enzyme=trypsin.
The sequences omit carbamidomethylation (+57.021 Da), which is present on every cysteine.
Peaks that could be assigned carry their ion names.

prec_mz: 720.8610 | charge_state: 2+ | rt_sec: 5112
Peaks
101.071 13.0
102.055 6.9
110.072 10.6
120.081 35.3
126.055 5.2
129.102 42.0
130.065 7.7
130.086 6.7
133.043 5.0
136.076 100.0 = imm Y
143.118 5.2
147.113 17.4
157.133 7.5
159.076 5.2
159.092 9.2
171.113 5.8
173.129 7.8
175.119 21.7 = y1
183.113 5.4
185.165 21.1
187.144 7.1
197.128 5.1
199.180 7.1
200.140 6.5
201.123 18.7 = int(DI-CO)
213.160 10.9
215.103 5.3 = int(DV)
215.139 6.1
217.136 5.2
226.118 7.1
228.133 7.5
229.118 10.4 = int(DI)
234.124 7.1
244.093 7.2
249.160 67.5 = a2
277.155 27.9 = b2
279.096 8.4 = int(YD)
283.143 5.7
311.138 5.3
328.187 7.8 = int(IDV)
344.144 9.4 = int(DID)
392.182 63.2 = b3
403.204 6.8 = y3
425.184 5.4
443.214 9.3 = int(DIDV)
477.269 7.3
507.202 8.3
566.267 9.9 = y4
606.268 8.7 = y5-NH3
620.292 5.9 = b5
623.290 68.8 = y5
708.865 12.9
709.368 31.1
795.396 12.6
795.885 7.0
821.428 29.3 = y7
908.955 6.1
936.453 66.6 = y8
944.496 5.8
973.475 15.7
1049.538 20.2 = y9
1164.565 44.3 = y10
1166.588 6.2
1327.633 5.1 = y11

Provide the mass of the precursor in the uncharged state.
Multiplying (m/z − 1.00728) by 2 gives a neutral mass of 1439.707 Da.

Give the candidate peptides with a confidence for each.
{"LYDIDVVGYNNR": "secure, 99%"}

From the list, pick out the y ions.
y1, y3, y4, y5, y7, y8, y9, y10 and y11.

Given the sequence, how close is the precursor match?
The calculated m/z comes out at 720.8595, for an error of +2.0 ppm.

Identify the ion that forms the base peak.
The ion observed at m/z 136.076 is imm Y. It represents the immonium ion of tyrosine.